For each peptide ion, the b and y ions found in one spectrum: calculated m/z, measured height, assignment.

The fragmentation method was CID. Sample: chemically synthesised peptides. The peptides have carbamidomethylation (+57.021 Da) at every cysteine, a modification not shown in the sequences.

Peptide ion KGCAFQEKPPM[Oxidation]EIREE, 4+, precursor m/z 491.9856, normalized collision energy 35
Mz 148.060 Int 28 (y1)
Mz 186.124 Int 11 (b2)
Mz 209.099 Int 4 (b4²⁺)
Mz 217.106 Int 6 (y3²⁺)
Mz 273.648 Int 7 (y4²⁺)
Mz 277.103 Int 25 (y2)
Mz 282.634 Int 137 (b5²⁺)
Mz 317.157 Int 5 (b8³⁺)
Mz 338.169 Int 23 (y5²⁺)
Mz 346.154 Int 24 (b3)
Mz 346.663 Int 213 (b6²⁺)
Mz 349.508 Int 6 (b9³⁺)
Mz 381.859 Int 36 (b10³⁺)
Mz 382.194 Int 36 (y9³⁺)
Mz 411.184 Int 63 (b7²⁺)
Mz 411.687 Int 63 (y6²⁺)
Mz 417.191 Int 495 (b4)
Mz 425.208 Int 61 (y10³⁺)
Mz 430.870 Int 236 (b11³⁺)
Mz 433.204 Int 105 (y3)
Mz 460.213 Int 51 (y7²⁺)
Mz 467.894 Int 296 (y11³⁺)
Mz 473.885 Int 162 (b12³⁺)
Mz 475.232 Int 90 (b8²⁺)
Mz 508.740 Int 60 (y8²⁺)
Mz 511.579 Int 51 (b13³⁺)
Mz 516.917 Int 67 (y12³⁺)
Mz 523.758 Int 67 (b9²⁺)
Mz 546.288 Int 70 (y4)
Mz 564.260 Int 298 (b5)
Mz 572.284 Int 23 (b10²⁺)
Mz 572.787 Int 234 (y9²⁺)
Mz 593.940 Int 17 (y14³⁺)
Mz 606.627 Int 44 (b15³⁺)
Mz 612.947 Int 83 (y15³⁺)
Mz 637.308 Int 1000 (y10²⁺)
Mz 645.802 Int 36 (b11²⁺)
Mz 675.331 Int 159 (y5)
Mz 701.338 Int 864 (y11²⁺)
Mz 710.323 Int 61 (b12²⁺)
Mz 774.872 Int 11 (y12²⁺)
Mz 810.390 Int 5 (y13²⁺)
Mz 821.361 Int 10 (b7)
Mz 822.366 Int 9 (y6)
Mz 844.916 Int 7 (b14²⁺)
Mz 890.406 Int 1 (y14²⁺)
Mz 909.437 Int 1 (b15²⁺)
Mz 918.916 Int 1 (y15²⁺)
Mz 919.419 Int 1 (y7)
Mz 1016.472 Int 7 (y8)
Mz 1046.509 Int 1 (b9)
Mz 1144.567 Int 1 (y9)

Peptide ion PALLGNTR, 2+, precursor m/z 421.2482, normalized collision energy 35
Mz 169.097 Int 422 (b2)
Mz 175.119 Int 33 (y1)
Mz 224.119 Int 1 (y4²⁺)
Mz 276.167 Int 15 (y2)
Mz 282.181 Int 498 (b3)
Mz 337.203 Int 51 (y6²⁺)
Mz 372.722 Int 5 (y7²⁺)
Mz 390.210 Int 66 (y3)
Mz 395.265 Int 328 (b4)
Mz 447.231 Int 1000 (y4)
Mz 452.287 Int 26 (b5)
Mz 560.315 Int 699 (y5)
Mz 566.330 Int 10 (b6)
Mz 667.377 Int 24 (b7)
Mz 673.399 Int 858 (y6)
Mz 744.436 Int 178 (y7)

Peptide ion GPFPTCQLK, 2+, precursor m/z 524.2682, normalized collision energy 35
Mz 155.081 Int 41 (b2)
Mz 260.197 Int 15 (y2)
Mz 302.150 Int 198 (b3)
Mz 325.171 Int 8 (y5²⁺)
Mz 373.697 Int 75 (y6²⁺)
Mz 388.255 Int 9 (y3)
Mz 399.203 Int 7 (b4)
Mz 447.231 Int 362 (y7²⁺)
Mz 495.758 Int 175 (y8²⁺)
Mz 500.250 Int 20 (b5)
Mz 548.286 Int 21 (y4)
Mz 649.334 Int 52 (y5)
Mz 660.281 Int 21 (b6)
Mz 746.387 Int 1000 (y6)
Mz 788.340 Int 36 (b7)
Mz 893.455 Int 120 (y7)
Mz 901.424 Int 46 (b8)
Mz 990.508 Int 1 (y8)

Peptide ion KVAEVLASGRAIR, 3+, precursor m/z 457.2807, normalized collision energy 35
Mz 175.119 Int 20 (y1)
Mz 180.124 Int 1 (y3²⁺)
Mz 214.629 Int 1 (b4²⁺)
Mz 228.171 Int 23 (b2)
Mz 258.174 Int 1 (y4²⁺)
Mz 264.163 Int 1 (b5²⁺)
Mz 286.685 Int 3 (y5²⁺)
Mz 288.203 Int 4 (y2)
Mz 299.208 Int 4 (b3)
Mz 320.705 Int 1 (b6²⁺)
Mz 330.201 Int 10 (y6²⁺)
Mz 356.224 Int 2 (b7²⁺)
Mz 359.240 Int 12 (y3)
Mz 365.720 Int 20 (y7²⁺)
Mz 422.262 Int 56 (y8²⁺)
Mz 428.250 Int 6 (b4)
Mz 471.796 Int 150 (y9²⁺)
Mz 506.301 Int 9 (b10²⁺)
Mz 515.341 Int 1 (y4)
Mz 527.319 Int 17 (b5)
Mz 536.317 Int 89 (y10²⁺)
Mz 541.819 Int 12 (b11²⁺)
Mz 571.836 Int 1000 (y11²⁺)
Mz 572.363 Int 745 (y5)
Mz 598.362 Int 19 (b12²⁺)
Mz 621.370 Int 719 (y12²⁺)
Mz 640.403 Int 8 (b6)
Mz 659.395 Int 3 (y6)
Mz 711.440 Int 3 (b7)
Mz 730.432 Int 1 (y7)
Mz 798.472 Int 1 (b8)
Mz 843.516 Int 1 (y8)
Mz 855.493 Int 1 (b9)
Mz 942.584 Int 1 (y9)
Mz 1082.632 Int 1 (b11)

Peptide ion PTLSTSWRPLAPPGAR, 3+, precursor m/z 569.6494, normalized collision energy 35
Mz 175.119 Int 3 (y1)
Mz 199.108 Int 51 (b2)
Mz 246.156 Int 1 (y2)
Mz 249.145 Int 12 (y5²⁺)
Mz 303.178 Int 2 (y3)
Mz 312.192 Int 18 (b3)
Mz 341.206 Int 2 (y7²⁺)
Mz 389.732 Int 9 (y8²⁺)
Mz 399.224 Int 25 (b4)
Mz 400.230 Int 17 (y4)
Mz 465.246 Int 66 (b8²⁺)
Mz 467.783 Int 34 (y9²⁺)
Mz 497.283 Int 49 (y5)
Mz 500.271 Int 9 (b5)
Mz 513.772 Int 8 (b9²⁺)
Mz 560.822 Int 119 (y10²⁺)
Mz 570.314 Int 1 (b10²⁺)
Mz 587.304 Int 4 (b6)
Mz 604.338 Int 129 (y11²⁺)
Mz 605.833 Int 47 (b11²⁺)
Mz 654.862 Int 202 (y12²⁺)
Mz 681.404 Int 13 (y7)
Mz 698.378 Int 359 (y13²⁺)
Mz 731.396 Int 8 (b14²⁺)
Mz 754.920 Int 1000 (y14²⁺)
Mz 766.915 Int 7 (b15²⁺)
Mz 773.383 Int 2 (b7)
Mz 778.457 Int 52 (y8)
Mz 805.444 Int 381 (y15²⁺)
Mz 929.484 Int 10 (b8)
Mz 1026.537 Int 2 (b9)
Mz 1139.621 Int 1 (b10)
Mz 1210.658 Int 5 (b11)
Mz 1308.717 Int 1 (y12)

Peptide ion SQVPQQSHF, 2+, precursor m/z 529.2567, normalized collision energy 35
Mz 166.086 Int 2 (y1)
Mz 216.098 Int 457 (b2)
Mz 303.145 Int 7 (y2)
Mz 315.166 Int 398 (b3)
Mz 372.177 Int 26 (y6²⁺)
Mz 390.177 Int 25 (y3)
Mz 412.219 Int 4 (b4)
Mz 421.711 Int 56 (y7²⁺)
Mz 446.717 Int 33 (b8²⁺)
Mz 485.741 Int 3 (y8²⁺)
Mz 518.236 Int 14 (y4)
Mz 540.278 Int 6 (b5)
Mz 646.294 Int 5 (y5)
Mz 668.336 Int 20 (b6)
Mz 743.347 Int 1000 (y6)
Mz 755.368 Int 5 (b7)
Mz 842.416 Int 258 (y7)
Mz 892.427 Int 1 (b8)

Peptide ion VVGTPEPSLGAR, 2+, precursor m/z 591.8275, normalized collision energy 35
Mz 175.119 Int 1 (y1)
Mz 199.144 Int 70 (b2)
Mz 246.156 Int 1 (y2)
Mz 256.166 Int 15 (b3)
Mz 300.677 Int 2 (y6²⁺)
Mz 303.178 Int 10 (y3)
Mz 357.213 Int 259 (b4)
Mz 365.198 Int 1 (y7²⁺)
Mz 413.725 Int 127 (y8²⁺)
Mz 416.262 Int 4 (y4)
Mz 454.266 Int 2 (b5)
Mz 464.248 Int 30 (y9²⁺)
Mz 492.759 Int 47 (y10²⁺)
Mz 503.294 Int 2 (y5)
Mz 542.293 Int 27 (y11²⁺)
Mz 583.309 Int 917 (b6)
Mz 600.346 Int 90 (y6)
Mz 680.361 Int 1 (b7)
Mz 729.389 Int 16 (y7)
Mz 767.393 Int 2 (b8)
Mz 826.442 Int 1000 (y8)
Mz 880.477 Int 5 (b9)
Mz 927.489 Int 15 (y9)
Mz 937.499 Int 1 (b10)
Mz 984.511 Int 257 (y10)
Mz 1008.536 Int 3 (b11)
Mz 1083.579 Int 1 (y11)

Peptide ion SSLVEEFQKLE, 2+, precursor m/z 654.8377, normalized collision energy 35
Mz 261.145 Int 117 (y2)
Mz 288.155 Int 35 (b3)
Mz 387.224 Int 109 (b4)
Mz 389.239 Int 163 (y3)
Mz 397.208 Int 1 (y6²⁺)
Mz 461.729 Int 3 (y7²⁺)
Mz 511.264 Int 10 (y8²⁺)
Mz 516.266 Int 167 (b5)
Mz 517.298 Int 107 (y4)
Mz 524.769 Int 979 (b9²⁺)
Mz 567.806 Int 1000 (y9²⁺)
Mz 581.311 Int 561 (b10²⁺)
Mz 611.322 Int 13 (y10²⁺)
Mz 645.309 Int 298 (b6)
Mz 664.366 Int 67 (y5)
Mz 792.377 Int 77 (b7)
Mz 793.409 Int 120 (y6)
Mz 920.436 Int 267 (b8)
Mz 922.452 Int 180 (y7)
Mz 1021.520 Int 53 (y8)
Mz 1048.531 Int 619 (b9)
Mz 1134.604 Int 4 (y9)
Mz 1161.615 Int 323 (b10)

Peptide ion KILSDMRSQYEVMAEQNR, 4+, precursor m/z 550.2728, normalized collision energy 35
Mz 175.119 Int 58 (y1)
Mz 178.139 Int 1 (b3²⁺)
Mz 209.114 Int 8 (y3²⁺)
Mz 242.186 Int 18 (b2)
Mz 273.635 Int 21 (y4²⁺)
Mz 279.168 Int 8 (b5²⁺)
Mz 282.162 Int 10 (b7³⁺)
Mz 289.162 Int 64 (y2)
Mz 309.154 Int 79 (y5²⁺)
Mz 311.173 Int 16 (b8³⁺)
Mz 353.859 Int 12 (b9³⁺)
Mz 355.270 Int 19 (b3)
Mz 374.674 Int 123 (y6²⁺)
Mz 408.213 Int 17 (b10³⁺)
Mz 417.220 Int 197 (y3)
Mz 422.739 Int 20 (b7²⁺)
Mz 424.208 Int 59 (y7²⁺)
Mz 442.302 Int 44 (b4)
Mz 451.227 Int 92 (b11³⁺)
Mz 466.255 Int 44 (b8²⁺)
Mz 484.250 Int 216 (b12³⁺)
Mz 488.729 Int 40 (y8²⁺)
Mz 504.240 Int 91 (y12³⁺)
Mz 527.930 Int 318 (b13³⁺)
Mz 530.284 Int 219 (b9²⁺)
Mz 546.263 Int 48 (y4)
Mz 551.609 Int 1 (b14³⁺)
Mz 557.329 Int 40 (b5)
Mz 570.261 Int 50 (y9²⁺)
Mz 586.263 Int 40 (y14³⁺)
Mz 594.624 Int 92 (b15³⁺)
Mz 611.816 Int 67 (b10²⁺)
Mz 615.274 Int 74 (y15³⁺)
Mz 617.300 Int 363 (y5)
Mz 634.290 Int 42 (y10²⁺)
Mz 637.310 Int 92 (b16³⁺)
Mz 652.968 Int 126 (y16³⁺)
Mz 675.324 Int 38 (b17³⁺)
Mz 676.337 Int 507 (b11²⁺)
Mz 677.806 Int 155 (y11²⁺)
Mz 688.370 Int 46 (b6)
Mz 690.663 Int 151 (y17³⁺)
Mz 725.872 Int 1000 (b12²⁺)
Mz 748.341 Int 146 (y6)
Mz 791.392 Int 498 (b13²⁺)
Mz 821.377 Int 9 (y13²⁺)
Mz 826.910 Int 70 (b14²⁺)
Mz 844.471 Int 8 (b7)
Mz 847.409 Int 26 (y7)
Mz 891.432 Int 31 (b15²⁺)
Mz 922.407 Int 7 (y15²⁺)
Mz 931.503 Int 5 (b8)
Mz 955.461 Int 8 (b16²⁺)
Mz 976.452 Int 4 (y8)
Mz 1012.482 Int 1 (b17²⁺)
Mz 1059.562 Int 1 (b9)
Mz 1267.574 Int 1 (y10)

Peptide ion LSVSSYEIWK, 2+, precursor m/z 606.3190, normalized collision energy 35
Mz 201.123 Int 101 (b2)
Mz 300.192 Int 28 (b3)
Mz 333.192 Int 124 (y2)
Mz 387.224 Int 88 (b4)
Mz 413.211 Int 2 (y6²⁺)
Mz 446.276 Int 76 (y3)
Mz 474.256 Int 30 (b5)
Mz 506.261 Int 300 (y8²⁺)
Mz 549.777 Int 22 (y9²⁺)
Mz 575.319 Int 104 (y4)
Mz 637.319 Int 17 (b6)
Mz 738.382 Int 269 (y5)
Mz 766.362 Int 23 (b7)
Mz 825.414 Int 420 (y6)
Mz 879.446 Int 37 (b8)
Mz 912.446 Int 1000 (y7)
Mz 1011.515 Int 600 (y8)
Mz 1065.525 Int 35 (b9)
Mz 1098.547 Int 111 (y9)

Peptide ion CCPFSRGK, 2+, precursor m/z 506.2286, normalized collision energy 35
Mz 147.113 Int 2 (y1)
Mz 204.134 Int 16 (y2)
Mz 224.137 Int 1 (y4²⁺)
Mz 321.069 Int 275 (b2)
Mz 346.198 Int 58 (y6²⁺)
Mz 360.235 Int 20 (y3)
Mz 404.665 Int 9 (b6²⁺)
Mz 418.121 Int 20 (b3)
Mz 426.213 Int 57 (y7²⁺)
Mz 433.176 Int 36 (b7²⁺)
Mz 447.267 Int 69 (y4)
Mz 565.190 Int 18 (b4)
Mz 594.336 Int 35 (y5)
Mz 652.222 Int 5 (b5)
Mz 691.389 Int 1000 (y6)
Mz 808.323 Int 21 (b6)
Mz 851.419 Int 4 (y7)
Mz 865.344 Int 18 (b7)

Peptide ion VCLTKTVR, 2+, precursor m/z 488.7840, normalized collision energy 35
Mz 175.119 Int 59 (y1)
Mz 252.169 Int 3 (y4²⁺)
Mz 260.106 Int 323 (b2)
Mz 274.187 Int 36 (y2)
Mz 301.670 Int 1 (b5²⁺)
Mz 302.692 Int 7 (y5²⁺)
Mz 352.194 Int 1 (b6²⁺)
Mz 359.235 Int 109 (y6²⁺)
Mz 373.190 Int 84 (b3)
Mz 375.235 Int 176 (y3)
Mz 439.250 Int 960 (y7²⁺)
Mz 474.238 Int 55 (b4)
Mz 503.330 Int 184 (y4)
Mz 602.333 Int 19 (b5)
Mz 604.378 Int 559 (y5)
Mz 703.381 Int 28 (b6)
Mz 717.462 Int 1000 (y6)
Mz 802.449 Int 46 (b7)
Mz 877.492 Int 45 (y7)